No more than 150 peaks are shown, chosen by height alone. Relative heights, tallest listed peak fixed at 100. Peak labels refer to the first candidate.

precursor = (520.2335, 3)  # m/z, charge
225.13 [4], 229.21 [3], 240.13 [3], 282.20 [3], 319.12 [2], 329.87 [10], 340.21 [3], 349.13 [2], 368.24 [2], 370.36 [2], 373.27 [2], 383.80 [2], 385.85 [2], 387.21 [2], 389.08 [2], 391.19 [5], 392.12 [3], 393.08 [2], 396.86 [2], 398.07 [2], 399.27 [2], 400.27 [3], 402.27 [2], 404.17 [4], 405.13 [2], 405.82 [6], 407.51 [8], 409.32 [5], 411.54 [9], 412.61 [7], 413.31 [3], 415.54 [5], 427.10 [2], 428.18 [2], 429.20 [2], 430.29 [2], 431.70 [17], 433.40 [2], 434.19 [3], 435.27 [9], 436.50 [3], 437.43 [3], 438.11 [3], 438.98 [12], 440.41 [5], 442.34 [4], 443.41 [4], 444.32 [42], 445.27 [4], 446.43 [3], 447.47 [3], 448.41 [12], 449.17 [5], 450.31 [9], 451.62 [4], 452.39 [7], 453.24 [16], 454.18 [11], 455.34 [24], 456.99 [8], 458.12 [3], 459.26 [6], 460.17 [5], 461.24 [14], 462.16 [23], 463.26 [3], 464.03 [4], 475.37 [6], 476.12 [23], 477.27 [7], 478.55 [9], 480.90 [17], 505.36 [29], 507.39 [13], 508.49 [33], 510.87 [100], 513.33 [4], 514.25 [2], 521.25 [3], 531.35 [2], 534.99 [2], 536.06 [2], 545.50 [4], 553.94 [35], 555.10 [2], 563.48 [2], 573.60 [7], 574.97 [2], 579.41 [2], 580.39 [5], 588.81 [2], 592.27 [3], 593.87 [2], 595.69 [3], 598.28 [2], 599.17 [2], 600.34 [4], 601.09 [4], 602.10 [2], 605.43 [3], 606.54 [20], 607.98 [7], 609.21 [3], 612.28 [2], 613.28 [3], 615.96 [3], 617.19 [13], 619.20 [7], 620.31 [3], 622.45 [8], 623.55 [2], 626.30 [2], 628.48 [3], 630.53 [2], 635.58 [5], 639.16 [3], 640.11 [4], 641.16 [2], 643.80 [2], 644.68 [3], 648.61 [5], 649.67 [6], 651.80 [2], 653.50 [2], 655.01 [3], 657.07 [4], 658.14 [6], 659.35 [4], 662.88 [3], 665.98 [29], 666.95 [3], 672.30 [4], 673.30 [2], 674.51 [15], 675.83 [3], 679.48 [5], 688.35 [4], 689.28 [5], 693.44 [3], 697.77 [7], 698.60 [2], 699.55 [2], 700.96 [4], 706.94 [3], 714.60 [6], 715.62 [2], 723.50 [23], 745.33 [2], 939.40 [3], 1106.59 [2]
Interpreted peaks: 434.19 y4, 329.87 y6^2, 462.16 y8^2, 505.36 y9^2, 1106.59 y10, 553.94 y10^2, 665.98 y12^2, 444.32 y12^3, 723.50 y13^2, 453.24 b4, 606.54 b11^2, 674.51 y13-98^2, 435.27 b4-18, 510.87 b9-18^2
Peptide matches:
- IDSHPSPS[Phospho]HSSTVK - 0.40
- IDSHPSPSHS[Phospho]STVK - 0.40
- IDSHPSPSHSS[Phospho]TVK - 0.10
Positional isomers that this scan does not fully resolve.

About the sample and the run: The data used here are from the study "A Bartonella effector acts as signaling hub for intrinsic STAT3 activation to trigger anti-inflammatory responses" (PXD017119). Taxon: Mus musculus. Sample conditions: strain: JAWS II; extract: TiO2 phosphopeptide enrichment. Instrument: LTQ Orbitrap Elite. Fragments were measured at unit resolution, so match them within 0.5 m/z.